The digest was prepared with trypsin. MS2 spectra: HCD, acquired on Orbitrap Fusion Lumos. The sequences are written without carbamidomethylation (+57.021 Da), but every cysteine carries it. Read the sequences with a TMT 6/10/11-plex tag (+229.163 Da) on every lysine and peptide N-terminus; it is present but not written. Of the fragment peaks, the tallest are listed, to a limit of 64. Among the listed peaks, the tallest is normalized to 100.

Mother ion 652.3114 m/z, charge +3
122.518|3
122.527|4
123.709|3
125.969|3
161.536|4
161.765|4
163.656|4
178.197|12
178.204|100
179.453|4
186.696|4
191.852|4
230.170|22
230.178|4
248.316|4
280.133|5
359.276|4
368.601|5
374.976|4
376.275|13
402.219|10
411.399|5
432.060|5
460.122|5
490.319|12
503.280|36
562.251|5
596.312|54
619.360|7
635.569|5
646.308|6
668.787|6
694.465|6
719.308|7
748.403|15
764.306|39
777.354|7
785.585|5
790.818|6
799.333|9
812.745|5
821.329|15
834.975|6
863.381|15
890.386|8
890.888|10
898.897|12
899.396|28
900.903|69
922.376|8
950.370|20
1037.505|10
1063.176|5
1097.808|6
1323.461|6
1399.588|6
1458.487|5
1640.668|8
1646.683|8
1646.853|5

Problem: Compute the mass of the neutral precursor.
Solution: It comes to 1953.912 Da, via (m/z − 1.00728) × 3.

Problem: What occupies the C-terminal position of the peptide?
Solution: Lysine [K].

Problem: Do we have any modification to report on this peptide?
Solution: None to report.

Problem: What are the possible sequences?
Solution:
#1 GDCSDGETREENK - almost certain, 99%

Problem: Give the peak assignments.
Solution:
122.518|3 [unassigned]
122.527|4 [unassigned]
123.709|3 [unassigned]
125.969|3 [unassigned]
161.536|4 [unassigned]
161.765|4 [unassigned]
163.656|4 [unassigned]
178.197|12 [unassigned]
178.204|100 [unassigned]
179.453|4 [unassigned]
186.696|4 [unassigned]
191.852|4 [unassigned]
230.170|22 [whole tag]
230.178|4 [unassigned]
248.316|4 [unassigned]
280.133|5 [unassigned]
359.276|4 [unassigned]
368.601|5 [unassigned]
374.976|4 [unassigned]
376.275|13 [y1+]
402.219|10 [b2+]
411.399|5 [unassigned]
432.060|5 [unassigned]
460.122|5 [unassigned]
490.319|12 [y2+]
503.280|36 [y6++]
562.251|5 [b3+]
596.312|54 [y8++]
619.360|7 [y3+]
635.569|5 [unassigned]
646.308|6 [precursor-H2O+++]
668.787|6 [b10++]
694.465|6 [unassigned]
719.308|7 [unassigned]
748.403|15 [y4+]
764.306|39 [b5+]
777.354|7 [y11++]
785.585|5 [unassigned]
790.818|6 [unassigned]
799.333|9 [unassigned]
812.745|5 [unassigned]
821.329|15 [b6+]
834.975|6 [unassigned]
863.381|15 [unassigned]
890.386|8 [unassigned]
890.888|10 [unassigned]
898.897|12 [unassigned]
899.396|28 [unassigned]
900.903|69 [unassigned]
922.376|8 [a7+]
950.370|20 [b7+]
1037.505|10 [unassigned]
1063.176|5 [unassigned]
1097.808|6 [unassigned]
1323.461|6 [unassigned]
1399.588|6 [unassigned]
1458.487|5 [unassigned]
1640.668|8 [unassigned]
1646.683|8 [unassigned]
1646.853|5 [unassigned]

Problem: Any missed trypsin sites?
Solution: Yes, 1; the enzyme did not cut after R9.

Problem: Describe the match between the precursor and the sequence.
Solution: Error in ppm: +1.0 (calculated m/z 652.3107).

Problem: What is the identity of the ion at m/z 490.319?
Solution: For m/z 490.319, the assignment is y2+: the last 2 residues (NK), charge 1+.

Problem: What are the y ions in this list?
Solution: y1, y2, y3, y4, y6, y8 and y11.